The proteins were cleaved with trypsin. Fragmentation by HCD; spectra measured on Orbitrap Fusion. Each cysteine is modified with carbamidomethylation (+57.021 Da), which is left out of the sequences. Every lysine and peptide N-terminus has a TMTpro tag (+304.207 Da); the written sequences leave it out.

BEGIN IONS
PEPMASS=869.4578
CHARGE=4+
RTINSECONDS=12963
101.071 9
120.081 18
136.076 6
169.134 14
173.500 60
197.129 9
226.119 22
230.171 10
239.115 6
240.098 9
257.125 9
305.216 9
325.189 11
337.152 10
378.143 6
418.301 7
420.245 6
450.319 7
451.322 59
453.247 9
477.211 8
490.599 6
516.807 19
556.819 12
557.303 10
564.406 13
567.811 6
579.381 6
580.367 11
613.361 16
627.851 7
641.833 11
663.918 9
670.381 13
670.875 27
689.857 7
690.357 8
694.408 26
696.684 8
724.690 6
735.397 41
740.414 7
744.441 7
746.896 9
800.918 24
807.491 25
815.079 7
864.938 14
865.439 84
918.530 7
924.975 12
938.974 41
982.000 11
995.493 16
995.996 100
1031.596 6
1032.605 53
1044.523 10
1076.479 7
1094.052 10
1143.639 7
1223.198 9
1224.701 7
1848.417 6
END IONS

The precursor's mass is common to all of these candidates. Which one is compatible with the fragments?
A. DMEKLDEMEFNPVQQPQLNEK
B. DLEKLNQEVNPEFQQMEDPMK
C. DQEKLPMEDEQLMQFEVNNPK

DMEKLDEMEFNPVQQPQLNEK, choice A. b and y ions matched: 17 for A, 2 for B and 2 for C.

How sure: confident, 99%
Fragment assignments:
m/z 101.071: imm Q
m/z 120.081: imm F
m/z 169.134: int PV-CO
m/z 197.129: int PV
m/z 226.119: int QP
m/z 257.125: int QQ
m/z 305.216: cleaved tag
m/z 325.189: int PVQ
m/z 420.245: b(1)
m/z 451.322: y(1)
m/z 453.247: int PVQQ
m/z 516.807: y(6)++
m/z 556.819: b(4)++
m/z 580.367: y(2)
m/z 613.361: b(5)++
m/z 670.875: b(6)++
m/z 694.408: y(3)
m/z 735.397: b(7)++
m/z 800.918: b(8)++
m/z 807.491: y(4)
m/z 865.439: b(9)++
m/z 918.530: y(5)-NH3
m/z 938.974: b(10)++
m/z 995.996: b(11)++
m/z 1032.605: y(6)
m/z 1044.523: b(12)++
m/z 1094.052: b(13)++
m/z 1143.639: y(7)-NH3